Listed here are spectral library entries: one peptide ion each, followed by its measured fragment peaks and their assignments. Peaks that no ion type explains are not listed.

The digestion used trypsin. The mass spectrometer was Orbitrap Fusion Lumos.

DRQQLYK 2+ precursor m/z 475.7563
129.102;393 [y1-H2O],
130.086;275 [y1-NH3],
136.076;458 [Y immonium],
147.113;374 [y1],
255.109;57 [b2-NH3],
264.630;79 [b4++],
310.175;224 [y2],
400.195;62 [b3],
500.259;45 [a4],
511.220;48 [b4-NH3],
528.249;561 [b4],
613.340;452 [a5],
624.311;41 [b5-NH3],
641.336;708 [b5],
776.401;322 [a6],
804.401;359 [b6],
835.472;250 [y6],
950.503;1000 [p]
Conf.: 0.95